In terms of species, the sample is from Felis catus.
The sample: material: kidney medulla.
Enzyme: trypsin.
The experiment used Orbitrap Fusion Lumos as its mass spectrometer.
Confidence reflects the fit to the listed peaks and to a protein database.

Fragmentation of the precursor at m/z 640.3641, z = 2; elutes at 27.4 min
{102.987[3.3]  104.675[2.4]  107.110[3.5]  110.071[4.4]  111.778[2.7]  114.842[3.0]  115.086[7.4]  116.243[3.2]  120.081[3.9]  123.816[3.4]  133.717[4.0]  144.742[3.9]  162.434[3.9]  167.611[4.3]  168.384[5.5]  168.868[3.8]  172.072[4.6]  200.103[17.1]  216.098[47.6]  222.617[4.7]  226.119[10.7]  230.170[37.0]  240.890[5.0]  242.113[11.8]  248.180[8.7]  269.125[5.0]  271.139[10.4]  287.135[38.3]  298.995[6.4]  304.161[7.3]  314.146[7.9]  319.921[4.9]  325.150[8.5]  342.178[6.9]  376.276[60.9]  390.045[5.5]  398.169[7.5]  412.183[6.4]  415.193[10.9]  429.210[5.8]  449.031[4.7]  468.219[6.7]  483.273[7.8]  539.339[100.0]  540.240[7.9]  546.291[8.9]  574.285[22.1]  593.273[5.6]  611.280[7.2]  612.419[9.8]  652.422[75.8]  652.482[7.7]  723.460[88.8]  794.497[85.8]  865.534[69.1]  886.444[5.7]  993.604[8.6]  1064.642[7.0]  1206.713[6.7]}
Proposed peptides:
1. TNAQAAALYK[TMT6plex] - 0.99
Mods: a TMT 6/10/11-plex tag on K10 | Calculated mass: 1278.7135 Da | Precursor error: +0.1 ppm | Share of listed intensity explained: 74% | Bond coverage: 8 of 9 | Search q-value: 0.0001 | Species: Felis catus | Measured neutral mass: 1278.714 Da | Stretches of unproven order: T1-N2
Assignments:
mz,ion
539.339,y2
723.460,y4
794.497,y5
652.422,y3
865.534,y6
376.276,y1
216.098,b2
287.135,b3
230.170,tag ion
200.103,internal AQ
415.193,b4
271.139,internal AQA
314.146,internal NAQ
540.240,b6-NH3
398.169,b4-NH3
611.280,b7-NH3
342.178,internal AQAA
468.219,b5-H2O
886.444,b9-H2O
269.125,b3-H2O